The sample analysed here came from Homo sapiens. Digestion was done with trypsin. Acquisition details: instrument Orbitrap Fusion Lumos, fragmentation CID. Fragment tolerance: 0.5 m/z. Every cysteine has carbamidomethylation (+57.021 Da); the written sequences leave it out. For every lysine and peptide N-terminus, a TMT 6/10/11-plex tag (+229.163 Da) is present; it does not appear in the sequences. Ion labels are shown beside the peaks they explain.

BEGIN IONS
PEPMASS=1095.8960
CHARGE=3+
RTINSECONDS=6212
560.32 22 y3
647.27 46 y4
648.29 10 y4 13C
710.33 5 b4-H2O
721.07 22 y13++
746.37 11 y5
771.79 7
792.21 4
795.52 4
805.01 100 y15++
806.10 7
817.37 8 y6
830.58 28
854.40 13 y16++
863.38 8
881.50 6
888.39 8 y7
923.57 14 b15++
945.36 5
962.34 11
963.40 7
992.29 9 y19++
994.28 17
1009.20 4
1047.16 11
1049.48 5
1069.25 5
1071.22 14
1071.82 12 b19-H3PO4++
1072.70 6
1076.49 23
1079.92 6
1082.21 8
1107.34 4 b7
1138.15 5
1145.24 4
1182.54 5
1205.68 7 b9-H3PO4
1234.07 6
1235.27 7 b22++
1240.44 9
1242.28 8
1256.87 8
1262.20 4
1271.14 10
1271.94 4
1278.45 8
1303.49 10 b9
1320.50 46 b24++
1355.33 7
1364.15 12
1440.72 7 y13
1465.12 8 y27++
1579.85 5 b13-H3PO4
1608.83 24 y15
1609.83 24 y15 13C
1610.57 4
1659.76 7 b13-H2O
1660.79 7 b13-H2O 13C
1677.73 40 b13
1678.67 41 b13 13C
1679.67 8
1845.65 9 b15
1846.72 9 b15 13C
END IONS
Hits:
1. QPSWDPS(+79.97)PVSSTVPAPSPLSAAAVSPSK - 65%
2. QPS(+79.97)WDPSPVSSTVPAPSPLSAAAVSPSK - 25%
These differ only in where the modification sits.